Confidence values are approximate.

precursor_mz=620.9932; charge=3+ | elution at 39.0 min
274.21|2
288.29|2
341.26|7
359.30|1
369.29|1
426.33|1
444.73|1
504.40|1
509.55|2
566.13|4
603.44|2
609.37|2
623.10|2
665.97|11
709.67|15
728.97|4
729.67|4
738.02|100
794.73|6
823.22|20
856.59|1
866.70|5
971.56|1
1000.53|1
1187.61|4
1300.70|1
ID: ESGIGSSLLERVESELR
Conf.: 99%
Monoisotopic mass: 1859.9589 Da
Intensity explained: 84%
Cleavages seen: 9 of 16
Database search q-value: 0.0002
Precursor neutral mass: 1859.958 Da
Stretches of unproven order: S7-L8, L9-E13, S14-E15, L16-R17
Peaks accounted for:
274.21	b3
288.29	y2
504.40	y4
566.13	y9++
665.97	y11++
709.67	y12++
728.97	y13-H2O++
738.02	y13++
794.73	y14++
823.22	y15++
866.70	y16++

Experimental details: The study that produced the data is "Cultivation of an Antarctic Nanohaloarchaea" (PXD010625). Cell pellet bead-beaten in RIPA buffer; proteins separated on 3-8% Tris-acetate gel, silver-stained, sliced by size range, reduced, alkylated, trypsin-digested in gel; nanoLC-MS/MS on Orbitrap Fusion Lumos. Experimental condition: run type: fraction series; organism: Candidatus Nanohaloarchaeum antarcticus with Halorubrum lacusprofundi (enrichment co-culture); material: cells (whole cell protein extract); extract: SDS-PAGE gel slice, in-gel trypsin digest; fraction: gel slice below 52 kDa. The protease here was trypsin. Analysis was carried out on Orbitrap Fusion Lumos. Fragments were measured at unit resolution, so match them within 0.5 m/z.